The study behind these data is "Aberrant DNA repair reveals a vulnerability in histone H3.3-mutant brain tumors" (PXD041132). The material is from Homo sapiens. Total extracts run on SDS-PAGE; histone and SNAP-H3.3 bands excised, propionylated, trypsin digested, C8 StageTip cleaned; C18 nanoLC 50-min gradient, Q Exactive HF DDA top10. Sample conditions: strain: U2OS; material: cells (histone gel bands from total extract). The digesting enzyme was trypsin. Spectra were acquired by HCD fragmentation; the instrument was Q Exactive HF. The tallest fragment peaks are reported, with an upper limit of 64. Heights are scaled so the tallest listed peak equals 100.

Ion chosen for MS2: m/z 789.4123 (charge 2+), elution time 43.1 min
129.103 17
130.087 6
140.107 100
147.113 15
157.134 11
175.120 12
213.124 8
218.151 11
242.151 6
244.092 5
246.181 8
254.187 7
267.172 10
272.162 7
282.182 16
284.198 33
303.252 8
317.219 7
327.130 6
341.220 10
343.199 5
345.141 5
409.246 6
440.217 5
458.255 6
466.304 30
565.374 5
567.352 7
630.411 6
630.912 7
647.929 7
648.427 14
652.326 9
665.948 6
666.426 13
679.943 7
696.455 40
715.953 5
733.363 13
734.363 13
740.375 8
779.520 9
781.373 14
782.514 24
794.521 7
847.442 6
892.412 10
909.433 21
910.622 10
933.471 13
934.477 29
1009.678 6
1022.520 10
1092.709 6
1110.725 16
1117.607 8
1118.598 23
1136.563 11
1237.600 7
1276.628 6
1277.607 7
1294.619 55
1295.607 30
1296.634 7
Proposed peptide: VK[+56.0262]GTNIQENEYVK, 90%
Chemical formula: C69H112N18O24
Precursor mass error: +0.2 ppm
Bond coverage: 10 of 12
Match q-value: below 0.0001
Measured neutral mass: 1576.810 Da
Peak assignments: 129.103 y1-18; 130.087 y1-17; 147.113 y1; 246.181 y2; 267.172 b2-17; 284.198 b2; 341.220 b3; 343.199 internal-K[+56.0262]GT; 409.246 y3; 652.326 y5; 781.373 y6; 892.412 y7-17; 909.433 y7; 1022.520 y8; 1136.563 y9; 1237.600 y10; 1276.628 y11-18; 1277.607 y11-17; 1294.619 y11